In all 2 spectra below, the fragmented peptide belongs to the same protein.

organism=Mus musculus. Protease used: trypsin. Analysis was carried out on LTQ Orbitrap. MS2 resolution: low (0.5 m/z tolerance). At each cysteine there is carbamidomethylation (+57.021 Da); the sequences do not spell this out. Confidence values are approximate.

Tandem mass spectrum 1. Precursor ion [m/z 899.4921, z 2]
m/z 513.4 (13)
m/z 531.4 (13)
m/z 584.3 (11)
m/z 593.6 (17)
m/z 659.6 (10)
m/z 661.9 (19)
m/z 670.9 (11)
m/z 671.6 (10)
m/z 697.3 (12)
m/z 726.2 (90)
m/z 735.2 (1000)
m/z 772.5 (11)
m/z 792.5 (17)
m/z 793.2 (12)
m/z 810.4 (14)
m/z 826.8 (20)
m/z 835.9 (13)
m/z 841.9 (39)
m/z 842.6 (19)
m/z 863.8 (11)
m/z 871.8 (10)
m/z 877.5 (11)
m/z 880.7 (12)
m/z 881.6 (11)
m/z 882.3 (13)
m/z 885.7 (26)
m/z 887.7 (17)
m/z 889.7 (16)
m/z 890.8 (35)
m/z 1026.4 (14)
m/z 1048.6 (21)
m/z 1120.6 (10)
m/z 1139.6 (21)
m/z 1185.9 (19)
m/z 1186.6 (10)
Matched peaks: 726.2 y13-H2O++, 735.2 y13++, 826.8 b15++, 841.9 y15++, 885.7 y8, 890.8 prec-H2O++, 1048.6 y9, 1139.6 b10
Proposed sequence: DVDPGEHYIIKTLGIK [very high, 99%]

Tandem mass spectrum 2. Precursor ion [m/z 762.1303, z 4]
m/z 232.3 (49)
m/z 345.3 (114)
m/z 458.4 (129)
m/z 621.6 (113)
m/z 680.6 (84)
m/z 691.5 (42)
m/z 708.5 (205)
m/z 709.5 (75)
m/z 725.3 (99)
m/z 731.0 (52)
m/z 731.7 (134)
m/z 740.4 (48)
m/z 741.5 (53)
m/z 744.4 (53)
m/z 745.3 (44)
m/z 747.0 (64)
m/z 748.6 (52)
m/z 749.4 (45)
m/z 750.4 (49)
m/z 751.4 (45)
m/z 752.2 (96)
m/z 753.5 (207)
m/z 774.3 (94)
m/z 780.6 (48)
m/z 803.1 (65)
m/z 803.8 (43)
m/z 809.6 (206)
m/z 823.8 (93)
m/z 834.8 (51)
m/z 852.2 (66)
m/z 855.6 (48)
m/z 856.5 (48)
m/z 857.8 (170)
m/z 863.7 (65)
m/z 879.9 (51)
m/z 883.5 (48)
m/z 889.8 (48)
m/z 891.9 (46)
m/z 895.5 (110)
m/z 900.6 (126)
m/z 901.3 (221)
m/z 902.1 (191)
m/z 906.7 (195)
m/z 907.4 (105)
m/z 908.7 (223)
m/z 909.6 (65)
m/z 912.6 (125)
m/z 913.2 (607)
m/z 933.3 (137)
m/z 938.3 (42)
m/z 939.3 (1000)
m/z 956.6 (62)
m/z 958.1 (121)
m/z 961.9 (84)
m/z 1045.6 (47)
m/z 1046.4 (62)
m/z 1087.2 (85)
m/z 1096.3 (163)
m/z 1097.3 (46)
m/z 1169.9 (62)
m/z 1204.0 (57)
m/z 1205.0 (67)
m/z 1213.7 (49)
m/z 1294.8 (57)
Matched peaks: 232.3 y2, 345.3 y3, 458.4 y4, 621.6 y5, 708.5 y6, 709.5 y6 13C, 823.8 y14++, 855.6 y7, 901.3 b23+++, 908.7 y16++, 956.6 y8, 958.1 b25+++, 961.9 y25+++, 1045.6 b18++, 1096.3 b19++, 1169.9 b20++, 1294.8 b22++
Proposed sequence: YFSM[Oxidation]TEVDKLGIGKVM[Oxidation]EETFSYLLGR [very high, 99%]

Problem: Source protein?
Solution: Arginase-1 (Arg1, Q61176).

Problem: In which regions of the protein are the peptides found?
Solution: DVDPGEHYIIKTLGIK (181-196), YFSMTEVDKLGIGKVMEETFSYLLGR (197-222).

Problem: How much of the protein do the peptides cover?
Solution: The protein has 323 residues and they cover 42 of them (13%).